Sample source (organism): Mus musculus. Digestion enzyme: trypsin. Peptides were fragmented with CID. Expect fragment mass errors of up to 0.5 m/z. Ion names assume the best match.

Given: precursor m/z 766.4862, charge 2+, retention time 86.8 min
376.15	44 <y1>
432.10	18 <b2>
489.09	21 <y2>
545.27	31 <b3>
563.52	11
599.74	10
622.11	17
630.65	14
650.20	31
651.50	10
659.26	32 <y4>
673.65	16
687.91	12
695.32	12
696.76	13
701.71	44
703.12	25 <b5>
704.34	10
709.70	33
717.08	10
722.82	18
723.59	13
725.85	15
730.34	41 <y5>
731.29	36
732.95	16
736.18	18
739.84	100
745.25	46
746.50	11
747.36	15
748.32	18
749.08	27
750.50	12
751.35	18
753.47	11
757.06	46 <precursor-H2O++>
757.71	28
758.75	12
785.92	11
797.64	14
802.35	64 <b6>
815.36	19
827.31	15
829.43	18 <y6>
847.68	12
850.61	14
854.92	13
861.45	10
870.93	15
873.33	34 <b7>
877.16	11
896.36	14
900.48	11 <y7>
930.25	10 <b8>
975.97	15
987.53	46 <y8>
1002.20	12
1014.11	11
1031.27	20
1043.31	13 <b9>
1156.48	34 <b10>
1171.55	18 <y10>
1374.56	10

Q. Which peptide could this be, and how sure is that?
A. [TMT6plex]-MAISAVAGILK[TMT6plex], confident, 99%

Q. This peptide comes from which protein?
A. Proteasome activator complex subunit 4 (Psme4, Q5SSW2), residues 1203 to 1213.